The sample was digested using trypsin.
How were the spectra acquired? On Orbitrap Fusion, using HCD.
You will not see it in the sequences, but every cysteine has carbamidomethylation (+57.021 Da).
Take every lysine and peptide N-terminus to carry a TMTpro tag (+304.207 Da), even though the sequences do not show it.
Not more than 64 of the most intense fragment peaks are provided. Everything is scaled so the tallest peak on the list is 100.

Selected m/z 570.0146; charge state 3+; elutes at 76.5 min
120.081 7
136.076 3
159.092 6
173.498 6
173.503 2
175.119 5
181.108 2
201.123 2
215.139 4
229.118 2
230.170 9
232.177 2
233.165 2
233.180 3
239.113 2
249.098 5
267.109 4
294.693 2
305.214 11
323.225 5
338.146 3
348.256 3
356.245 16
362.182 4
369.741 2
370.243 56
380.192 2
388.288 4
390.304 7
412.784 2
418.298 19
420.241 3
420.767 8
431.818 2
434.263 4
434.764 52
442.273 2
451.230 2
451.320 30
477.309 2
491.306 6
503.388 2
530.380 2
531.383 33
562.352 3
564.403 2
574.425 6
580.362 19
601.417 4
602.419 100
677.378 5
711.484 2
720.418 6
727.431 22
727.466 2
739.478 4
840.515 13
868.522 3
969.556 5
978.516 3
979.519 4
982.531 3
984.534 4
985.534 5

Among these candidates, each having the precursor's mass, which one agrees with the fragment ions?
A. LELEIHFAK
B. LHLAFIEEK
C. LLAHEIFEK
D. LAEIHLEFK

C, which is LLAHEIFEK.

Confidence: 99%
Ion assignments: y1 451.320, y2 580.362, y3 727.431, y4 840.515, y5 969.556, b1 418.298, b2 531.383, b3 602.419, b4 739.478, b4²⁺ 370.243, b5 868.522, b5²⁺ 434.764, b6²⁺ 491.306, y2-H2O 562.352, a1 390.304, a2 503.388, a3 574.425, a4 711.484, int. HE-CO 239.113, int. HE-H2O 249.098, int. HE 267.109, int. AHE 338.146, int. HEI-H2O 362.182, int. HEI 380.192, int. LAHE 451.230, imm F 120.081, intact tag 305.214